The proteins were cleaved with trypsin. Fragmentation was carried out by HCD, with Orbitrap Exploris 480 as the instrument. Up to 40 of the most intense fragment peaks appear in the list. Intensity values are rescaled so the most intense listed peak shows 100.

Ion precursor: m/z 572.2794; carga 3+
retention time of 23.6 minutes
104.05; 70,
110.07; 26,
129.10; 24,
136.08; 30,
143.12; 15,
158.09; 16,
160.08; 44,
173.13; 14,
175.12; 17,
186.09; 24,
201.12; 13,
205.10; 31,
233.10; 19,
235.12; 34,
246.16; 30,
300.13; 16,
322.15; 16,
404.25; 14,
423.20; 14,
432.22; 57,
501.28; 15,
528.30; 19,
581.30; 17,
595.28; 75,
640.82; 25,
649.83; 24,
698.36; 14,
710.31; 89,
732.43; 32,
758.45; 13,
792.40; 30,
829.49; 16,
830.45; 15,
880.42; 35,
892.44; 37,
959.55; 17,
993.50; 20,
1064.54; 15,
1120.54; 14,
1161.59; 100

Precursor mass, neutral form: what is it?
Result 1713.816 Da; calc: (m/z − 1.00728) × 3.

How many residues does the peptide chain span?
16 residues in total.

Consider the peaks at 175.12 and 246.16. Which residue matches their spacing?
The separation is 71.04, consistent with alanine (A) at residue mass 71.04.

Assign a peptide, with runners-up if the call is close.
MTSPHPALGIDYGEAR
P(correct): 0.99

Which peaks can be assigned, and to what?
175.12 y1 +R; 246.16 y2 +A; 432.22 y4 +GE; 595.28 y5 +Y; 710.31 y6 +D; 880.42 y8 +GI; 993.50 y9 +L; 1064.54 y10 +A; 1161.59 y11 +P; 581.30 y11++; 649.83 y12++ +H; 698.36 y13++ +P; 792.40 y15++ +TS; 233.10 b2 +MT; 892.44 b9; 1120.54 b11 +ID; 158.09 y1-NH3; 640.82 y12-H2O++; 205.10 a2; 235.12 int. PH; 322.15 int. SPH; 423.20 int. TSPH; 104.05 immonium M; 110.07 immonium H; 136.08 immonium Y

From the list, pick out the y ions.
y1, y2, y4, y5, y6, y8, y9, y10, y11, y12, y13 and y15.

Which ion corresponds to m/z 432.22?
Assignment for m/z 432.22: y4, i.e. the last 4 residues (GEAR), charge 1+.

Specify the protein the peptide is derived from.
Putative pre-16S rRNA nuclease (Amuc_1191, B2URD1), residues 1 to 16.

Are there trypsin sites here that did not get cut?
No, none.